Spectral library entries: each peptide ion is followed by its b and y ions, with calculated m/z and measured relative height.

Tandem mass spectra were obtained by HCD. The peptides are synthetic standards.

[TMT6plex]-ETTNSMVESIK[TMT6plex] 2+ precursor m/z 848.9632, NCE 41
359.213, 55 b1
376.276, 100 y1
460.260, 24 b2
489.360, 22 y2
561.308, 13 b3
576.392, 24 y3
675.351, 31 b4
705.434, 18 y4
762.383, 46 b5
804.503, 9 y5
893.424, 28 b6
992.492, 14 b7
1121.535, 17 b8

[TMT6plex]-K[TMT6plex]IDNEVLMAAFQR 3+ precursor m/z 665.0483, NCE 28
175.119, 15 y1
294.218, 4 b1^2+
350.760, 6 b2^2+
408.273, 100 b3^2+
450.246, 2 y3
465.295, 6 b4^2+
521.283, 6 y4
529.816, 38 b5^2+
579.350, 46 b6^2+
592.320, 15 y5
635.892, 48 b7^2+
701.412, 21 b8^2+
723.361, 17 y6
736.931, 17 b9^2+
772.450, 21 b10^2+
836.445, 19 y7
910.013, 8 b12^2+
935.513, 8 y8
1064.556, 2 y9
1178.599, 21 y10

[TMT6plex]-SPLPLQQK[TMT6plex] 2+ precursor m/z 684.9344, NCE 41
317.202, 92 b1
376.276, 53 y1
414.255, 10 b2
421.768, 7 y5^2+
504.334, 49 y2
527.339, 62 b3
624.392, 5 b4
632.393, 38 y3
737.476, 12 b5
745.477, 18 y4
842.530, 100 y5
865.534, 10 b6
955.614, 9 y6
993.593, 5 b7
1052.667, 26 y7